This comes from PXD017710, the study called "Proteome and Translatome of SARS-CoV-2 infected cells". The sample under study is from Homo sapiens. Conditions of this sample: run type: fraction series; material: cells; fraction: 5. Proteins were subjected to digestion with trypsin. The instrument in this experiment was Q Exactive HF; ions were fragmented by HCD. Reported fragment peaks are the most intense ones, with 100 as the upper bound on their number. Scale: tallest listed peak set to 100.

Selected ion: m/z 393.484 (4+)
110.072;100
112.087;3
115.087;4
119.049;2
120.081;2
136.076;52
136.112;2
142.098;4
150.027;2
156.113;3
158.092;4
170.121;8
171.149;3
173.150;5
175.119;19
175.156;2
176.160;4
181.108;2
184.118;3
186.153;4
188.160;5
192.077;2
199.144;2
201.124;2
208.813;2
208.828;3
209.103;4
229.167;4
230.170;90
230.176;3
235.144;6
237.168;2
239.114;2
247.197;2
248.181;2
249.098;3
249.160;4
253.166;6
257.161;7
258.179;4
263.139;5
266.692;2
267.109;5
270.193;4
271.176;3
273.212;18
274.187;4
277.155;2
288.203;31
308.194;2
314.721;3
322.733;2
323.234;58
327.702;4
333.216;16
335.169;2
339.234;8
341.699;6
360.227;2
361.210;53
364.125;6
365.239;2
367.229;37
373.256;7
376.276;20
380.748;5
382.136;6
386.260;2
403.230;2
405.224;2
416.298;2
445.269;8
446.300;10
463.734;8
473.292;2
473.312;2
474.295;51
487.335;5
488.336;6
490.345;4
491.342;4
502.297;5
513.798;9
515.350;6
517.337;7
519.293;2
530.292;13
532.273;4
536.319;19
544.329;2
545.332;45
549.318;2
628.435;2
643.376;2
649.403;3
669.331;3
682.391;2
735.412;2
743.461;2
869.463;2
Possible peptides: {"(+229.16)-MLAHEDLRK(+229.16)": 0.99}
Modifications: a TMT 6/10/11-plex tag on the N-terminus and a TMT 6/10/11-plex tag on K9; Calculated mass: 1569.9067 Da; Precursor neutral mass: 1569.907 Da; Order not shown by the fragments: none
Assigned peaks:
* 110.07 = imm H
* 112.09 = imm R-NH3
* 181.11 = internal AH-CO
* 209.10 = internal AH
* 230.17 = tag ion
* 239.11 = internal HE-CO
* 249.10 = internal HE-H2O
* 258.18 = y2-NH3²⁺
* 266.69 = y2²⁺
* 267.11 = internal HE
* 270.19 = internal LR
* 314.72 = y3-NH3²⁺
* 323.23 = y3²⁺
* 333.22 = a1
* 341.70 = b4²⁺
* 361.21 = b1
* 364.13 = internal HED-H2O
* 376.28 = y1
* 380.75 = y4²⁺
* 382.14 = internal HED
* 445.27 = y5²⁺
* 446.30 = a2
* 463.73 = b6²⁺
* 474.30 = b2
* 513.80 = y6²⁺
* 515.35 = y2-NH3
* 517.34 = a3
* 545.33 = b3
* 549.32 = y7²⁺
* 628.44 = y3-NH3
* 682.39 = b4
* 743.46 = y4-NH3